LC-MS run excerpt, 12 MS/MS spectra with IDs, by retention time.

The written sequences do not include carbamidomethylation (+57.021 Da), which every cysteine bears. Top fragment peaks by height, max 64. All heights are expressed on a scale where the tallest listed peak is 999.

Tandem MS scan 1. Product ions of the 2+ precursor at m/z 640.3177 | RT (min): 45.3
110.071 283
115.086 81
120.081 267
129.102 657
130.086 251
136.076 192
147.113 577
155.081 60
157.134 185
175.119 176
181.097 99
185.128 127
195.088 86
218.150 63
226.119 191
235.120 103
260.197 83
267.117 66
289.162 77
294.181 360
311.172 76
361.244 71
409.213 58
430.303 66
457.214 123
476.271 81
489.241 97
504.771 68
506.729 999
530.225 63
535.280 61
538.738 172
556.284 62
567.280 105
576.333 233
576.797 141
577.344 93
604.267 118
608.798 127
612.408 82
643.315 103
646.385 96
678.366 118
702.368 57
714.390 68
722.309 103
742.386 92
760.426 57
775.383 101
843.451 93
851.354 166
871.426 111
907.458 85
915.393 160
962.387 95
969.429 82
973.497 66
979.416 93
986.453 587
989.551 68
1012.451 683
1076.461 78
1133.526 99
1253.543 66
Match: RQGDVSVEDFK
Probability: 0.99
Peak identities: y1-H2O 129.102, b9 986.453, y1 147.113, y2 294.181, imm. F 120.081, y1-NH3 130.086, b4 457.214, b8 871.426, b6 643.315, b10 1133.526, b7 742.386, b9-NH3 969.429, a7 714.390, b5 556.284

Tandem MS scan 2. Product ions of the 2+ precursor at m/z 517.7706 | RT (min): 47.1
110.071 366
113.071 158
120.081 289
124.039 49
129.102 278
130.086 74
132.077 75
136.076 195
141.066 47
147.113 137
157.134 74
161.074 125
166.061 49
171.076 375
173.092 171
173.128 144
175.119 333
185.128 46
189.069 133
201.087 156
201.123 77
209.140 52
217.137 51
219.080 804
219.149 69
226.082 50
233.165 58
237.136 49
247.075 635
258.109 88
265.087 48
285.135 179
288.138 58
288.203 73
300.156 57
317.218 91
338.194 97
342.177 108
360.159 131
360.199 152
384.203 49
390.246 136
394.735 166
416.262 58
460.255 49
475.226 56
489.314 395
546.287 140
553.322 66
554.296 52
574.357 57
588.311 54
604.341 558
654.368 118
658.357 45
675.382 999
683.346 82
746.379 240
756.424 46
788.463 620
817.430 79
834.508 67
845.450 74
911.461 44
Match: DMLADVSKR
Probability: 0.99
Peak identities: y6 675.382, a2 219.080, b2 247.075, y7 788.463, y5 604.341, y4 489.314, y1 175.119, y7^2 394.735, y3 390.246, b3 360.159, y6^2 338.194, internal LA-CO 157.134, internal LAD 300.156, y8^2 460.255, internal LA 185.128, y6-NH3 658.357
Another precursor seems to contribute: GMVASLDGQR (2+), giving b2 189.069, b3 288.138, y3 360.199, y4 475.226, y5 588.311, y7 746.379, y8 845.450

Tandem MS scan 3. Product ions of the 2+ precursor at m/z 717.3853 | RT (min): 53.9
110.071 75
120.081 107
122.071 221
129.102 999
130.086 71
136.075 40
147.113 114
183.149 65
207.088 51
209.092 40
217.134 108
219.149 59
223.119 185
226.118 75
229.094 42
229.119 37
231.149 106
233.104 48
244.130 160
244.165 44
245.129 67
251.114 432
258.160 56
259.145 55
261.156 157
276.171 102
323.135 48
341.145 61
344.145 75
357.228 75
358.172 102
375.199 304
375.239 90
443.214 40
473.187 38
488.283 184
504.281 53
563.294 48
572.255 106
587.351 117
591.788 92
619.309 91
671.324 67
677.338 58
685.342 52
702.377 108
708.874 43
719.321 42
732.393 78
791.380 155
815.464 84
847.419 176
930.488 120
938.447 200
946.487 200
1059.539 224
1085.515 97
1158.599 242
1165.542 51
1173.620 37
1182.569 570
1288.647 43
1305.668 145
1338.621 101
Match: KFVEDIDVINNK
Probability: 0.99
Peak identities: y1-H2O 129.102, y3 375.199, y10 1158.599, y9 1059.539, b8 946.487, y4 488.283, b7 847.419, y2-NH3 244.130, y2 261.156, y11 1305.668, y8 930.488, y5 587.351, y1 147.113, y6 702.377, imm. F 120.081, y3-NH3 358.172, b2 276.171, b5 619.309, b3 375.239, y7 815.464, b6 732.393, internal VED 344.145, b3-H2O 357.228, y1-NH3 130.086, b2-H2O 258.160, b2-NH3 259.145, b4 504.281, y11-NH3 1288.647, p-NH3^2 708.874, internal NN 229.094, internal DIDV 443.214, internal EDID 473.187, internal VE 229.119, b10 1173.620

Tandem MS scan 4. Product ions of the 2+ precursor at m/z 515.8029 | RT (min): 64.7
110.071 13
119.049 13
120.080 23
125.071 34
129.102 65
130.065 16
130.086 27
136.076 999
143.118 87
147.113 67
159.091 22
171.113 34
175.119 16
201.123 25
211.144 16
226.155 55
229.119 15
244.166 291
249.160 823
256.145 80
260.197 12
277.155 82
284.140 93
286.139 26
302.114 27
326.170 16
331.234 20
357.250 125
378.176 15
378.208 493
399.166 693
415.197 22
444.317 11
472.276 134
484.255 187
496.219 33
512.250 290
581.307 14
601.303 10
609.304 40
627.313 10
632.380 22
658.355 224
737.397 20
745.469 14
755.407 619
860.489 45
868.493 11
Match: AVDLGMIALK
Probability: 0.90
Peak identities: a2 143.118, y1 147.113, y1-H2O 129.102, y8 860.489, b2 171.113, y1-NH3 130.086, b3 286.139, y6 632.380, y3 331.234, y7 745.469, y2 260.197, y4 444.317

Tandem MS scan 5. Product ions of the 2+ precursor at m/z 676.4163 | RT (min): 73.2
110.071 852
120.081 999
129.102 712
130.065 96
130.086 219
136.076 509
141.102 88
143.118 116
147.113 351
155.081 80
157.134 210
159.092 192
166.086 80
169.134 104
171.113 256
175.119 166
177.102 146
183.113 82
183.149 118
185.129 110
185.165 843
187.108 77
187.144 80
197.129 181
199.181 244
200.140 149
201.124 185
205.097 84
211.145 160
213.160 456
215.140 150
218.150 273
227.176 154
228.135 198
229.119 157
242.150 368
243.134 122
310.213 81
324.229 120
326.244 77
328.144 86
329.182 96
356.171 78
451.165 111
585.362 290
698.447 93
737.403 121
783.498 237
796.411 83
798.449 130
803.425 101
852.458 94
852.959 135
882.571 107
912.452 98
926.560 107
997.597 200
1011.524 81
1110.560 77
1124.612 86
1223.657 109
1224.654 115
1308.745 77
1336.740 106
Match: IGAIADILPVLEK
Probability: 0.99
Peak identities: y1-H2O 129.102, b3 242.150, y1 147.113, y5 585.362, b2 171.113, y1-NH3 130.086, y9 997.597, a2 143.118, y8 926.560, y6 698.447

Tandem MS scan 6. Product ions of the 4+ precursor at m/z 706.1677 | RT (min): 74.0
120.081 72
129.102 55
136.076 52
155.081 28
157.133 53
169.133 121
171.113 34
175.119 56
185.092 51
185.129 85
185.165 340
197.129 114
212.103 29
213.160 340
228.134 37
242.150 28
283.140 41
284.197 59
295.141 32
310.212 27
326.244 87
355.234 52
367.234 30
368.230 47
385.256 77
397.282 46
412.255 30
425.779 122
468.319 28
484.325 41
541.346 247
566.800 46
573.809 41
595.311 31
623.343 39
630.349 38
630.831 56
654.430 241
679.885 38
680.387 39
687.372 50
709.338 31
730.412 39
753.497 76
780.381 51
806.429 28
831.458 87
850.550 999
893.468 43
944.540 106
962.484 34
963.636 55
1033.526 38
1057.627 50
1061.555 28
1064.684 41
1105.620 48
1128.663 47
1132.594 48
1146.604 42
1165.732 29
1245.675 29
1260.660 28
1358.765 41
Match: VIIAGAGMAAHLPGVVAGATTLPVIGVPIR
Probability: 0.99
Peak identities: y8 850.550, b2 213.160, a2 185.165, y5 541.346, y6 654.430, y8^2 425.779, internal PV-CO 169.133, internal PV 197.129, b3 326.244, internal IA 185.129, y3 385.256, y7 753.497, y1 175.119, y9 963.636, internal IA-CO 157.133, internal IIAG 355.234, b12 1105.620, y3-NH3 368.230, b4 397.282, b15 1358.765, y4 484.325, y10 1064.684, b15^2 iso1 680.387, b14^2 630.349, b15^2 679.885, internal VAG 228.134, internal VA 171.113, internal LPGV 367.234, y11 1165.732, internal IAG 242.150, internal PG 155.081, internal LPV 310.212

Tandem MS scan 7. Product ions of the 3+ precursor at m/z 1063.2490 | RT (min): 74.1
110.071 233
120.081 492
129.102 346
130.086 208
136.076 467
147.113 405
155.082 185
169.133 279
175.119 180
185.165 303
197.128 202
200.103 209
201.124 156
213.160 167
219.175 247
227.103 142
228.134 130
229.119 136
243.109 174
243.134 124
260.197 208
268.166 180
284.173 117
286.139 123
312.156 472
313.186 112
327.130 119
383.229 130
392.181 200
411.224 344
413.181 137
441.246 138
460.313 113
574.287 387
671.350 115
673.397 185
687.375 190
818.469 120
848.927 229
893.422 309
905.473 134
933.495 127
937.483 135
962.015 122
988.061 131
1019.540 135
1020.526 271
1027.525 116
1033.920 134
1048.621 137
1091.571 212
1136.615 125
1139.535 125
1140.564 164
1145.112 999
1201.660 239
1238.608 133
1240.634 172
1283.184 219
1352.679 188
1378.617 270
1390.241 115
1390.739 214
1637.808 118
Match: IVPVDVYIPGCPPRPESLVYGLLQLQHK
Probability: 0.90
Peak identities: y20^2 1145.112, internal PVD 312.156, imm. Y 136.076, y1 147.113, internal PVDVY 574.287, y1-H2O 129.102, internal VPVD 411.224, a2 185.165, y21^2 1201.660, imm. H 110.071, y22^2 1283.184, y24^2 iso1 1390.739, y1-NH3 130.086, internal PVDVYI 687.375, internal IPG 268.166, b2 213.160, y17^2 988.061, y2 284.173, y24^2 1390.241

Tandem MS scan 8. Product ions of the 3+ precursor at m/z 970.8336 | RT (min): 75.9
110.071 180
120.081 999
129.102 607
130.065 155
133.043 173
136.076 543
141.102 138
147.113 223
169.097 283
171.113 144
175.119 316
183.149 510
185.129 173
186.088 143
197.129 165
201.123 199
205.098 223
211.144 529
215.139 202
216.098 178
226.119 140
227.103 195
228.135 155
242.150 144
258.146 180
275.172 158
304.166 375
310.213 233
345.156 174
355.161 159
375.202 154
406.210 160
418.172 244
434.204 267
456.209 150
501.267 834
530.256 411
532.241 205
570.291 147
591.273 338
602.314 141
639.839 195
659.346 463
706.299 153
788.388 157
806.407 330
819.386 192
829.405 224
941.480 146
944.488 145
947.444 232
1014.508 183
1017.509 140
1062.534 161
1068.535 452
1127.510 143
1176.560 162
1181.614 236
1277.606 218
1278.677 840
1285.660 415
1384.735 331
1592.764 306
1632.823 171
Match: GASFAVAFMAHTGIGTLPIVYFGTPEQK
Probability: 0.90
Peak identities: imm. F 120.081, y11 1278.677, y4 501.267, y1-H2O 129.102, imm. Y 136.076, y9 1068.535, y7 806.407, b5 434.204, y10 1181.614, internal PIV 310.213, y1 147.113, y11^2 639.839, imm. H 110.071, y2-NH3 258.146, b3 216.098, b4-H2O 345.156, b17 1632.823, a5 406.210, internal PEQ 355.161, y2 275.172, y7-H2O 788.388, internal GIG 228.135, internal TPEQ 456.209, internal AVA 242.150, y5 602.314
Another precursor seems to contribute: GGALASVVGTLELLEPEER (2+), giving y1 175.119, b3 186.088, y4 530.256, y8 1014.508, y11 1285.660, y12 1384.735

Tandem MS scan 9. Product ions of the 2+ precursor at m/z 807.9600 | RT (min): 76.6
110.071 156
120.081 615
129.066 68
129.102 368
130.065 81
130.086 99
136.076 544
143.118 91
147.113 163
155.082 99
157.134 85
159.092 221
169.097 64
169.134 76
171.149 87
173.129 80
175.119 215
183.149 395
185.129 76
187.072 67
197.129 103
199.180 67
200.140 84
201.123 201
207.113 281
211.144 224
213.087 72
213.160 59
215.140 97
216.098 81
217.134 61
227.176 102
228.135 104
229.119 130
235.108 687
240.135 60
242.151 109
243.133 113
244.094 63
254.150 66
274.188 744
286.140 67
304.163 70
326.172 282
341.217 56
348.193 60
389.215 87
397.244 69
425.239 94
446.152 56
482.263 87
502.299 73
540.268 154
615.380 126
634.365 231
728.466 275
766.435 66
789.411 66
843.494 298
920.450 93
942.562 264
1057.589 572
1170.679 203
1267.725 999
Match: YAIPLDVDLLIDVR
Probability: 0.99
Peak identities: y11 1267.725, y2 274.188, b2 235.108, y9 1057.589, imm. Y 136.076, internal IP-CO 183.149, y7 843.494, internal PLD 326.172, a2 207.113, y6 728.466, y8 942.562, y11^2 634.365, internal IP 211.144, y1 175.119, y10 1170.679, internal LD-CO 201.123, internal PLDVD 540.268, internal LD 229.119, y5 615.380, internal LL 227.176, internal PLDV 425.239, y3 389.215, internal AI-CO 157.134, internal AI 185.129, y4 502.299, internal LL-CO 199.180, b3 348.193

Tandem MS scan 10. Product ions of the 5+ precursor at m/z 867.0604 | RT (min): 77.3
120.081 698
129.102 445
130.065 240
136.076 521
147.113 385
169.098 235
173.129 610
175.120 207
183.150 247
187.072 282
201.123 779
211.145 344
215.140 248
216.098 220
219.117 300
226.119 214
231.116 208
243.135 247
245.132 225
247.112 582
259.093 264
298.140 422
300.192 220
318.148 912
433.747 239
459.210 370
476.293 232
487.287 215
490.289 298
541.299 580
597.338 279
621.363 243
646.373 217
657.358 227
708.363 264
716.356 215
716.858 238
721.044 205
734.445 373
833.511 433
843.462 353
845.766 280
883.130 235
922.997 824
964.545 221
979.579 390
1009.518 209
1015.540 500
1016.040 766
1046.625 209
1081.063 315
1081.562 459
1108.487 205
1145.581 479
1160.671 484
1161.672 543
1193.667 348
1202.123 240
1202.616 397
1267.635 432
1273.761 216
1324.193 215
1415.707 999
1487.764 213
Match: AAGVRPISNIVDITNYIMLEMGQPLHAFDRDAIAGAVHVR
Probability: 0.90
Peak identities: y17^2 922.997, y19^2 iso1 1016.040, imm. F 120.081, imm. Y 136.076, y19^2 1015.540, y21^2 1145.581, y20^2 iso1 1081.562, y23^2 1267.635, y22^2 iso1 1202.616, b10 979.579, b12 1193.667, y20^2 1081.063, b10^2 490.289, b12^2 597.338, y22^2 1202.123, b9^2 433.747, y24^3 883.130, y24^2 1324.193, y1 175.120, y20^3 721.044

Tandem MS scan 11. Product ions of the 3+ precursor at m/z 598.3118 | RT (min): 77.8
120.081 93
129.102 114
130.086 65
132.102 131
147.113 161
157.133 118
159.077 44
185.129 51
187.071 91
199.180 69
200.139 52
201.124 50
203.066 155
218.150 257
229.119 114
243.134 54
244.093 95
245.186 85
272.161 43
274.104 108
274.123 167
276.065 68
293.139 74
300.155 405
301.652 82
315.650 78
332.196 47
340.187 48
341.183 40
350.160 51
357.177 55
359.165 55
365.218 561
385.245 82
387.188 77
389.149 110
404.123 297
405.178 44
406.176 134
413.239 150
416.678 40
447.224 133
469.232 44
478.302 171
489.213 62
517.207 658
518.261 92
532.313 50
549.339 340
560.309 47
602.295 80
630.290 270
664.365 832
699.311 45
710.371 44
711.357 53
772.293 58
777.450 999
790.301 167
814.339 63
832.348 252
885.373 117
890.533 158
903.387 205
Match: ICDQISDAILDAIFAK
Probability: 0.99
Peak identities: y7 777.450, y6 664.365, b4 517.207, y3 365.218, internal DAI 300.155, y5 549.339, internal CDQ 404.123, b5 630.290, y2 218.150, b7 832.348, b8 903.387, y4 478.302, b2 274.123, y1 147.113, y8 890.533, internal SD 203.066, internal DAIL 413.239, internal DAIF 447.224, internal AI-CO 157.133, b8-H2O 885.373, internal LD 229.119, y1-H2O 129.102, b3 389.149, internal SDA 274.104, internal DQ 244.093, imm. F 120.081, internal DA 187.071, a5 602.295, internal ISDA 387.188, internal CD 276.065, y1-NH3 130.086, b7-H2O 814.339, a4 489.213, internal DQI 357.177, y2-H2O 200.139, internal AI 185.129, y5-NH3 532.313, y2-NH3 201.124, internal AIF 332.196, b6-H2O 699.311, internal DA-CO 159.077

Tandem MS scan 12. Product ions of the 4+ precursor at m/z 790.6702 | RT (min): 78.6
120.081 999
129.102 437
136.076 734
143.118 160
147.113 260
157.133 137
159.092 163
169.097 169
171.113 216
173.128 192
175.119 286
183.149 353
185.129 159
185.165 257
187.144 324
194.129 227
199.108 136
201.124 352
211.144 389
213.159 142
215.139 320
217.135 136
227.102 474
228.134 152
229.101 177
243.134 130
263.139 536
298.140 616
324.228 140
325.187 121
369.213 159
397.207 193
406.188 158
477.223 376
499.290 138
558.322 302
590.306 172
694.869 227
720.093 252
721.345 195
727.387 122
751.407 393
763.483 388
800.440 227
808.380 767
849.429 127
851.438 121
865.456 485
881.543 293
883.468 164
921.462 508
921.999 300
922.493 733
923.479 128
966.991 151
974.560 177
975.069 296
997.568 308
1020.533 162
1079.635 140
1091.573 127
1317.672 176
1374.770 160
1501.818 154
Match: ANGVNKGDRVTIYLPMIPEAVISMLACAR
Probability: 0.90
Peak identities: y7 808.380, imm. Y 136.076, internal PEA 298.140, y8 921.462, b16^2 865.456, b14^2 751.407, y4 477.223, b17^2 921.999, y1 175.119, b13^2 694.869, y6 721.345, internal PEAV 397.207, y12 1317.672, y5 590.306, y9 1020.533, y3 406.188, b14 1501.818, y10 1091.573

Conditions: The digesting enzyme was trypsin. The peptide ions were fragmented by HCD; the mass spectrometer was Orbitrap Exploris 480.